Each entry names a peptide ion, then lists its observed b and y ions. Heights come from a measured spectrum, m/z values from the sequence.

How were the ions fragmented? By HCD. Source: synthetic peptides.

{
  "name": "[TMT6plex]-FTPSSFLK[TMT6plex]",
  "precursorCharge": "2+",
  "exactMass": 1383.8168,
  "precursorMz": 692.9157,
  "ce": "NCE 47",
  "ms2": [
  {"mz": 376.276, "intensity": 690, "label": "y1"},
  {"mz": 377.239, "intensity": 1000, "label": "b1"},
  {"mz": 478.286, "intensity": 380, "label": "b2"},
  {"mz": 489.360, "intensity": 290, "label": "y2"},
  {"mz": 636.428, "intensity": 90, "label": "y3"},
  {"mz": 662.371, "intensity": 60, "label": "b4"},
  {"mz": 723.460, "intensity": 80, "label": "y4"},
  {"mz": 749.403, "intensity": 100, "label": "b5"},
  {"mz": 810.492, "intensity": 60, "label": "y5"},
  {"mz": 896.472, "intensity": 20, "label": "b6"},
  {"mz": 907.545, "intensity": 120, "label": "y6"},
  {"mz": 1008.593, "intensity": 20, "label": "y7"}
]
}

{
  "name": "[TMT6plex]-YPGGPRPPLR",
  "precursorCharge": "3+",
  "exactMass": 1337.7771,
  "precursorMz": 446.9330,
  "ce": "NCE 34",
  "ms2": [
  {"mz": 175.119, "intensity": 860, "label": "y1"},
  {"mz": 241.658, "intensity": 180, "label": "y4 2+"},
  {"mz": 288.203, "intensity": 10, "label": "y2"},
  {"mz": 368.235, "intensity": 50, "label": "y6 2+"},
  {"mz": 385.256, "intensity": 160, "label": "y3"},
  {"mz": 393.234, "intensity": 630, "label": "b1"},
  {"mz": 396.746, "intensity": 20, "label": "y7 2+"},
  {"mz": 425.256, "intensity": 20, "label": "y8 2+"},
  {"mz": 429.245, "intensity": 830, "label": "b6 2+"},
  {"mz": 473.783, "intensity": 590, "label": "y9 2+"},
  {"mz": 477.772, "intensity": 140, "label": "b7 2+"},
  {"mz": 482.309, "intensity": 1000, "label": "y4"},
  {"mz": 490.286, "intensity": 20, "label": "b2"},
  {"mz": 526.298, "intensity": 60, "label": "b8 2+"},
  {"mz": 547.308, "intensity": 280, "label": "b3"},
  {"mz": 582.840, "intensity": 500, "label": "b9 2+"},
  {"mz": 604.329, "intensity": 530, "label": "b4"},
  {"mz": 701.382, "intensity": 10, "label": "b5"},
  {"mz": 857.483, "intensity": 10, "label": "b6"},
  {"mz": 946.558, "intensity": 10, "label": "y9"}
]
}

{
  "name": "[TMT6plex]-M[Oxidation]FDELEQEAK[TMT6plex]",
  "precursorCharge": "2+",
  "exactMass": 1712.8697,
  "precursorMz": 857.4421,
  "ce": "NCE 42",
  "ms2": [
  {"mz": 376.276, "intensity": 1000, "label": "y1"},
  {"mz": 377.206, "intensity": 120, "label": "b1"},
  {"mz": 447.313, "intensity": 720, "label": "y2"},
  {"mz": 576.355, "intensity": 180, "label": "y3"},
  {"mz": 639.301, "intensity": 50, "label": "b3"},
  {"mz": 768.344, "intensity": 40, "label": "b4"},
  {"mz": 833.457, "intensity": 130, "label": "y5"},
  {"mz": 1075.583, "intensity": 110, "label": "y7"},
  {"mz": 1190.610, "intensity": 30, "label": "y8"},
  {"mz": 1337.679, "intensity": 20, "label": "y9"}
]
}

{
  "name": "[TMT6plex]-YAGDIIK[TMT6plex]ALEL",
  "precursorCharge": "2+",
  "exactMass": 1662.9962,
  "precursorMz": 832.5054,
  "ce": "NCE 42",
  "ms2": [
  {"mz": 393.234, "intensity": 430, "label": "b1"},
  {"mz": 464.271, "intensity": 160, "label": "b2"},
  {"mz": 521.292, "intensity": 60, "label": "b3"},
  {"mz": 610.376, "intensity": 330, "label": "b7 2+"},
  {"mz": 636.319, "intensity": 1000, "label": "b4"},
  {"mz": 645.895, "intensity": 210, "label": "b8 2+"},
  {"mz": 702.437, "intensity": 70, "label": "b9 2+"},
  {"mz": 749.403, "intensity": 340, "label": "b5"},
  {"mz": 766.958, "intensity": 50, "label": "b10 2+"},
  {"mz": 802.524, "intensity": 140, "label": "y5"},
  {"mz": 862.487, "intensity": 200, "label": "b6"},
  {"mz": 915.608, "intensity": 60, "label": "y6"},
  {"mz": 1028.692, "intensity": 50, "label": "y7"},
  {"mz": 1200.740, "intensity": 20, "label": "y9"},
  {"mz": 1219.745, "intensity": 10, "label": "b7"},
  {"mz": 1271.777, "intensity": 30, "label": "y10"}
]
}

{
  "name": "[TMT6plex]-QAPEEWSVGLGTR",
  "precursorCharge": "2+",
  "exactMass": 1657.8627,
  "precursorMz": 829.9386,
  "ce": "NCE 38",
  "ms2": [
  {"mz": 175.119, "intensity": 230, "label": "y1"},
  {"mz": 276.167, "intensity": 30, "label": "y2"},
  {"mz": 333.188, "intensity": 60, "label": "y3"},
  {"mz": 358.229, "intensity": 1000, "label": "b1"},
  {"mz": 429.266, "intensity": 560, "label": "b2"},
  {"mz": 446.272, "intensity": 40, "label": "y4"},
  {"mz": 503.294, "intensity": 110, "label": "y5"},
  {"mz": 526.319, "intensity": 10, "label": "b3"},
  {"mz": 602.362, "intensity": 60, "label": "y6"},
  {"mz": 655.361, "intensity": 100, "label": "b4"},
  {"mz": 689.394, "intensity": 90, "label": "y7"},
  {"mz": 784.404, "intensity": 220, "label": "b5"},
  {"mz": 875.473, "intensity": 200, "label": "y8"},
  {"mz": 970.483, "intensity": 50, "label": "b6"},
  {"mz": 1004.516, "intensity": 110, "label": "y9"},
  {"mz": 1057.515, "intensity": 90, "label": "b7"},
  {"mz": 1133.559, "intensity": 30, "label": "y10"},
  {"mz": 1156.584, "intensity": 20, "label": "b8"},
  {"mz": 1213.605, "intensity": 60, "label": "b9"},
  {"mz": 1230.611, "intensity": 320, "label": "y11"},
  {"mz": 1301.648, "intensity": 200, "label": "y12"},
  {"mz": 1326.689, "intensity": 10, "label": "b10"}
]
}

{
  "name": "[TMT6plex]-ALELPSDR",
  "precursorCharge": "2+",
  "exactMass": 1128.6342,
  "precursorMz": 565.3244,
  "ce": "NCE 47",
  "ms2": [
  {"mz": 175.119, "intensity": 1000, "label": "y1"},
  {"mz": 290.146, "intensity": 60, "label": "y2"},
  {"mz": 301.207, "intensity": 480, "label": "b1"},
  {"mz": 377.178, "intensity": 20, "label": "y3"},
  {"mz": 414.291, "intensity": 350, "label": "b2"},
  {"mz": 474.231, "intensity": 190, "label": "y4"},
  {"mz": 543.334, "intensity": 780, "label": "b3"},
  {"mz": 587.315, "intensity": 180, "label": "y5"},
  {"mz": 656.418, "intensity": 140, "label": "b4"},
  {"mz": 716.357, "intensity": 20, "label": "y6"},
  {"mz": 829.441, "intensity": 20, "label": "y7"}
]
}

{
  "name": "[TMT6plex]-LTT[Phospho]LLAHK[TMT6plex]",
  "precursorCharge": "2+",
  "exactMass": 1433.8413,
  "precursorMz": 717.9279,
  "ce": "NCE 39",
  "ms2": [
  {"mz": 343.254, "intensity": 670, "label": "b1"},
  {"mz": 376.276, "intensity": 1000, "label": "y1"},
  {"mz": 444.302, "intensity": 280, "label": "b2"},
  {"mz": 513.335, "intensity": 690, "label": "y2"},
  {"mz": 584.372, "intensity": 590, "label": "y3"},
  {"mz": 697.456, "intensity": 310, "label": "y4"},
  {"mz": 810.540, "intensity": 270, "label": "y5"},
  {"mz": 851.484, "intensity": 60, "label": "b5"},
  {"mz": 922.521, "intensity": 40, "label": "b6"},
  {"mz": 1092.602, "intensity": 20, "label": "y7"}
]
}

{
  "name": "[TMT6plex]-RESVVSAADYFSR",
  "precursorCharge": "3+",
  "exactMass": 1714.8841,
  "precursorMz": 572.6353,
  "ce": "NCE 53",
  "ms2": [
  {"mz": 175.119, "intensity": 1000, "label": "y1"},
  {"mz": 193.639, "intensity": 370, "label": "b1 2+"},
  {"mz": 258.161, "intensity": 380, "label": "b2 2+"},
  {"mz": 262.151, "intensity": 260, "label": "y2"},
  {"mz": 301.677, "intensity": 720, "label": "b3 2+"},
  {"mz": 351.211, "intensity": 170, "label": "b4 2+"},
  {"mz": 386.271, "intensity": 250, "label": "b1"},
  {"mz": 400.745, "intensity": 170, "label": "b5 2+"},
  {"mz": 409.219, "intensity": 200, "label": "y3"},
  {"mz": 444.261, "intensity": 270, "label": "b6 2+"},
  {"mz": 479.780, "intensity": 120, "label": "b7 2+"},
  {"mz": 515.314, "intensity": 140, "label": "b2"},
  {"mz": 572.283, "intensity": 580, "label": "y4"},
  {"mz": 572.812, "intensity": 80, "label": "b9 2+"},
  {"mz": 602.346, "intensity": 250, "label": "b3"},
  {"mz": 687.310, "intensity": 60, "label": "y5"},
  {"mz": 701.414, "intensity": 160, "label": "b4"},
  {"mz": 758.347, "intensity": 40, "label": "y6"},
  {"mz": 800.483, "intensity": 30, "label": "b5"},
  {"mz": 829.384, "intensity": 30, "label": "y7"},
  {"mz": 887.515, "intensity": 30, "label": "b6"},
  {"mz": 916.416, "intensity": 50, "label": "y8"},
  {"mz": 958.552, "intensity": 30, "label": "b7"},
  {"mz": 1144.616, "intensity": 40, "label": "b9"}
]
}

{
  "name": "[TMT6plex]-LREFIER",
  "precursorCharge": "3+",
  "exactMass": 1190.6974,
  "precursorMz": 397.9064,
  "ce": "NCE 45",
  "ms2": [
  {"mz": 175.119, "intensity": 1000, "label": "y1"},
  {"mz": 250.181, "intensity": 270, "label": "b2 2+"},
  {"mz": 304.162, "intensity": 260, "label": "y2"},
  {"mz": 314.703, "intensity": 190, "label": "b3 2+"},
  {"mz": 343.254, "intensity": 260, "label": "b1"},
  {"mz": 388.237, "intensity": 40, "label": "b4 2+"},
  {"mz": 417.246, "intensity": 180, "label": "y3"},
  {"mz": 425.233, "intensity": 20, "label": "y6 2+"},
  {"mz": 499.355, "intensity": 10, "label": "b2"},
  {"mz": 564.314, "intensity": 130, "label": "y4"},
  {"mz": 628.398, "intensity": 10, "label": "b3"},
  {"mz": 693.357, "intensity": 80, "label": "y5"},
  {"mz": 775.466, "intensity": 10, "label": "b4"}
]
}

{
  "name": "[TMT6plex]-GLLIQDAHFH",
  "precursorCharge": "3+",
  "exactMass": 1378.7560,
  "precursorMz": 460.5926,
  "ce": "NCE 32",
  "ms2": [
  {"mz": 156.077, "intensity": 90, "label": "y1"},
  {"mz": 220.606, "intensity": 30, "label": "y3 2+"},
  {"mz": 256.124, "intensity": 30, "label": "y4 2+"},
  {"mz": 287.192, "intensity": 40, "label": "b1"},
  {"mz": 303.145, "intensity": 120, "label": "y2"},
  {"mz": 313.638, "intensity": 20, "label": "y5 2+"},
  {"mz": 400.276, "intensity": 480, "label": "b2"},
  {"mz": 440.204, "intensity": 60, "label": "y3"},
  {"mz": 511.241, "intensity": 70, "label": "y4"},
  {"mz": 513.360, "intensity": 1000, "label": "b3"},
  {"mz": 626.268, "intensity": 130, "label": "y5"},
  {"mz": 626.444, "intensity": 200, "label": "b4"},
  {"mz": 754.327, "intensity": 80, "label": "y6"},
  {"mz": 867.411, "intensity": 20, "label": "y7"},
  {"mz": 869.529, "intensity": 20, "label": "b6"},
  {"mz": 940.567, "intensity": 20, "label": "b7"}
]
}

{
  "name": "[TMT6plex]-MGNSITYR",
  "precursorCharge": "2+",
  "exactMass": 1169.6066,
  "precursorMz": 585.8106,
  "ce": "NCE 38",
  "ms2": [
  {"mz": 175.119, "intensity": 1000, "label": "y1"},
  {"mz": 338.182, "intensity": 50, "label": "y2"},
  {"mz": 361.211, "intensity": 190, "label": "b1"},
  {"mz": 418.232, "intensity": 90, "label": "b2"},
  {"mz": 439.230, "intensity": 80, "label": "y3"},
  {"mz": 532.275, "intensity": 200, "label": "b3"},
  {"mz": 552.314, "intensity": 40, "label": "y4"},
  {"mz": 619.307, "intensity": 730, "label": "b4"},
  {"mz": 639.346, "intensity": 70, "label": "y5"},
  {"mz": 732.391, "intensity": 400, "label": "b5"},
  {"mz": 753.389, "intensity": 50, "label": "y6"},
  {"mz": 810.410, "intensity": 310, "label": "y7"},
  {"mz": 833.439, "intensity": 450, "label": "b6"}
]
}